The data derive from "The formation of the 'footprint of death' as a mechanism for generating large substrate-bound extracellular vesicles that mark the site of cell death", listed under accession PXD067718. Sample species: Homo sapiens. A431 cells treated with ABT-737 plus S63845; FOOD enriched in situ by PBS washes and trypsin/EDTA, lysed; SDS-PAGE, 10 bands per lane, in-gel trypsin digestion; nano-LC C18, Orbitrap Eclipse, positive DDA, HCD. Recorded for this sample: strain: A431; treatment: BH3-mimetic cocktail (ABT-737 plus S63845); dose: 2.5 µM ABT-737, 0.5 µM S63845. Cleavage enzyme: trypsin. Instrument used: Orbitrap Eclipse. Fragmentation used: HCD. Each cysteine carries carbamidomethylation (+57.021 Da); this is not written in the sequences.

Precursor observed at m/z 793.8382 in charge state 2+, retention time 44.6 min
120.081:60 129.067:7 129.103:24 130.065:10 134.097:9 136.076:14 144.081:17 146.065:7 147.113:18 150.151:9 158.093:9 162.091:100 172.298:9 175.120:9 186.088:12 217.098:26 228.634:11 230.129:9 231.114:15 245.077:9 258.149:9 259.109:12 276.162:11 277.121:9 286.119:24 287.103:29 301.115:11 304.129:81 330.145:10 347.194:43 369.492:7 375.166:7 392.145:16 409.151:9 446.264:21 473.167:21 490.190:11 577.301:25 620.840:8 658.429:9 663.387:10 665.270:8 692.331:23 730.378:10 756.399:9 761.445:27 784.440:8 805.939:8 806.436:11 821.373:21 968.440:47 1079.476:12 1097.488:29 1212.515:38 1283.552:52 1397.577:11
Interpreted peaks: 162.091 a1 | 304.129 b2 | 120.081 imm. F | 1283.552 y11 | 968.440 y8 | 347.194 y3 | 1212.515 y10 | 1097.488 y9 | 287.103 b2-17 | 577.301 y5 | 129.103 y1-18 | 286.119 b2-18 | 692.331 y6 | 473.167 b4-17 | 446.264 y4 | 821.373 y7 | 147.113 y1 | 392.145 int(DEF) | 1079.476 y9-18 | 186.088 int(NA) | 1397.577 y12 | 301.115 int(NAD) | 490.190 b4 | 158.093 int(NA-28) | 258.149 y2-18 | 245.077 int(DE) | 375.166 b3
Ranked matches:
1. [+42.0106]-FNADEFEDMVAEK 0.35